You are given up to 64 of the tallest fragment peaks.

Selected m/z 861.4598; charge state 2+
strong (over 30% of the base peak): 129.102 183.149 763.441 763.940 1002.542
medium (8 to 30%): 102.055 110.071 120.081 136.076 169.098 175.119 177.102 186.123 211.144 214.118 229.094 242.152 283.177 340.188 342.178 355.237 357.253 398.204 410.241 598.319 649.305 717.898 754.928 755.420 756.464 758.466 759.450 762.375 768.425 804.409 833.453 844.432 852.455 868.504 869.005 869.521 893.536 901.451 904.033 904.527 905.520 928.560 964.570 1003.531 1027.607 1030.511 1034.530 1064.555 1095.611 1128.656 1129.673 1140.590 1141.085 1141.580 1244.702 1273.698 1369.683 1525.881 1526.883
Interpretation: GETPLEMAHAVGIALGR
Probability: 90%
Calculated monoisotopic mass: 1720.8930 Da
Explained intensity: 11%
Backbone bonds with an ion: 6 of 16
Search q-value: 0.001
Source protein: Anthranilate phosphoribosyltransferase (trpD, B2ULG6)
Species: Akkermansia muciniphila
Measured neutral mass: 1720.905 Da
Stretches of unproven order: G1-E2, P4-E6, H9-G16
Assignments:
102.055 → imm(E)
110.071 → imm(H)
175.119 → y1
717.898 → y14(2+)
768.425 → y15(2+)
852.455 → prec-H2O(2+)
893.536 → y9
964.570 → y10
1095.611 → y11

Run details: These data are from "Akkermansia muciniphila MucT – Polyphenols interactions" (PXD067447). The sample comes from Akkermansia muciniphila ATCC BAA-835. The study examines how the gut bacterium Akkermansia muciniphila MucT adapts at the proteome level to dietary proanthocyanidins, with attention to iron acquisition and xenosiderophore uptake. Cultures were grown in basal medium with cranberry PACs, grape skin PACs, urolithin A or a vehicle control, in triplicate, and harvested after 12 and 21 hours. The peptides result from digestion with trypsin. Tandem mass spectra were obtained on Orbitrap Exploris 480 by means of HCD fragmentation.